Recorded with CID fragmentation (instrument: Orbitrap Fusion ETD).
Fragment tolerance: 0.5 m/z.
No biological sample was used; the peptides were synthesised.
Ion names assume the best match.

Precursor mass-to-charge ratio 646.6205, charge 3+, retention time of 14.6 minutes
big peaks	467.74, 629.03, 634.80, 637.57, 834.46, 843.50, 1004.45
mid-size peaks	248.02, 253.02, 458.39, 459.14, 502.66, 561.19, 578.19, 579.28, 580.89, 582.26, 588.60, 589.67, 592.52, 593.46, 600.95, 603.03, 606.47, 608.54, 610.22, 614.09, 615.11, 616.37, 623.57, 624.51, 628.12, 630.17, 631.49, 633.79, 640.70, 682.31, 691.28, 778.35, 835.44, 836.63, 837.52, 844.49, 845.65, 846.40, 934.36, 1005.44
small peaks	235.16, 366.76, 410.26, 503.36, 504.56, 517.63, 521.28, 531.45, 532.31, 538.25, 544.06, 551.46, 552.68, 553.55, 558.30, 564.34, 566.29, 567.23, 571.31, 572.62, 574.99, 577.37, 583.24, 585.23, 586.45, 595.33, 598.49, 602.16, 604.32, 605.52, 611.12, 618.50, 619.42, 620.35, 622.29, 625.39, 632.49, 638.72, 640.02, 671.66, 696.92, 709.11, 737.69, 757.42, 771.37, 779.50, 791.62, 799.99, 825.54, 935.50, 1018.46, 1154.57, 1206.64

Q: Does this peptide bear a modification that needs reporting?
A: No modification to report.

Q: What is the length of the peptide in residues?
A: The peptide is 19 residues long.

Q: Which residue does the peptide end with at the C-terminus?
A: Lysine (K).

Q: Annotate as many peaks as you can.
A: 521.28 (y5); 578.19 (y6 +G); 691.28 (y7 +L); 778.35 (y8 +S); 1004.45 (y10 +PE); 502.66 (y10^2); 1206.64 (y12 +SD); 843.50 (y17^2); 253.02 (b2 +DH); 934.36 (b9); 467.74 (b9^2); 624.51 (b12^2 +PES); 845.65 (b17^2); 834.46 (y17-18^2); 615.11 (b12-18^2); 640.70 (p-18^3); 779.50 (y8 iso1); 935.50 (b9 iso1); 1005.44 (y10 iso1)

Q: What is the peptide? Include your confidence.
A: DHPSSAHSDPESLGGTDTK
Conf.: confident, 99%

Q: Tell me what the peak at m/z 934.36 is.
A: m/z 934.36 is due to b9, that is, the first 9 residues (DHPSSAHSD), charge 1+.